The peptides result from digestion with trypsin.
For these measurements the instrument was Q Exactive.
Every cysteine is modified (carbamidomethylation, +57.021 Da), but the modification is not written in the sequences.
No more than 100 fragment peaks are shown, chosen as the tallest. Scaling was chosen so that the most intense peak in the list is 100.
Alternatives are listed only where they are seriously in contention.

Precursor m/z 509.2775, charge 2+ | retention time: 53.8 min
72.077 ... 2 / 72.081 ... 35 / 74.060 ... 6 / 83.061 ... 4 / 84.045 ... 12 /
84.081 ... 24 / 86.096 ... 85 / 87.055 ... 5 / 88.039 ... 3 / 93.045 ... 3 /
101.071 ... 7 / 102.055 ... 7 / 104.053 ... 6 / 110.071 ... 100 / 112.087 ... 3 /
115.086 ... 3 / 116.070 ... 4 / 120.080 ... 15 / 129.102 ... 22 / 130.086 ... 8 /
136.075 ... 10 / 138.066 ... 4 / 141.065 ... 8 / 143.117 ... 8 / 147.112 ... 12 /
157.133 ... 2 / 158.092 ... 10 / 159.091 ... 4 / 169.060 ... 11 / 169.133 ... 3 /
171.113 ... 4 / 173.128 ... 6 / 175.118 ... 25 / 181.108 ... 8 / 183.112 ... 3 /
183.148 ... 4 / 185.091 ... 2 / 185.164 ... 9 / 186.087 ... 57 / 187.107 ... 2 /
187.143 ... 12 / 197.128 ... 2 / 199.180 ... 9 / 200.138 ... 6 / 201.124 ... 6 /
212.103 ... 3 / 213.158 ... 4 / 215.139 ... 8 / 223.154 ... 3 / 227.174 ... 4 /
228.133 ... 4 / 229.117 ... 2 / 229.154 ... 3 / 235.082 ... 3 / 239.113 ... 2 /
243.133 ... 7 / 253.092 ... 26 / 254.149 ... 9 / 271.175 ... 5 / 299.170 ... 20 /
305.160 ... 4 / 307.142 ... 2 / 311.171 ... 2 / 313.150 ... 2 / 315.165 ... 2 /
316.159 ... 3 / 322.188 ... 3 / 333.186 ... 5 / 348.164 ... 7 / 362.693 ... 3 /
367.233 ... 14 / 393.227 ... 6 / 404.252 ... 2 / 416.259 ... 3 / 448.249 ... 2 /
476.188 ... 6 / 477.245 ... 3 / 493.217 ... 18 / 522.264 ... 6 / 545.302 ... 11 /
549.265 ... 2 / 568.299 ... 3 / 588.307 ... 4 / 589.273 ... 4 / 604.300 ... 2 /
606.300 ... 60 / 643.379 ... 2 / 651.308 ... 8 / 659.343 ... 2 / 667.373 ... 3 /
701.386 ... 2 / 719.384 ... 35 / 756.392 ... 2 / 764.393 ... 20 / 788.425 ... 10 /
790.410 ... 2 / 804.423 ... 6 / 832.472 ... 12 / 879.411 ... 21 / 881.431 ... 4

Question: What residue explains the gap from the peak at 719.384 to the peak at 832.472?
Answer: The spacing of 113.088 matches leucine or isoleucine (L/I), whose residue mass is 113.084.

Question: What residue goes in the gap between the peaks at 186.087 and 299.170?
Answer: The gap amounts to 113.083; the matching residue is leucine or isoleucine (L/I) at residue mass 113.084.

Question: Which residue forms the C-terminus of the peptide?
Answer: Arginine, R.

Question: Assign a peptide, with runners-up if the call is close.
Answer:
- ANLIICGTR: 0.99

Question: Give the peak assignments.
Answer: 74.060 is Imm-T | 86.096 is Imm-L/I | 87.055 is Imm-N | 112.087 is Imm-R-NH3 | 158.092 is a2+ | 169.060 is b2-NH3+ | 175.118 is y1+ | 186.087 is b2+ | 271.175 is a3+ | 299.170 is b3+ | 316.159 is y3-NH3+ | 333.186 is y3+ | 476.188 is y4-NH3+ | 493.217 is y4+ | 589.273 is y5-NH3+ | 606.300 is y5+ | 719.384 is y6+ | 832.472 is y7+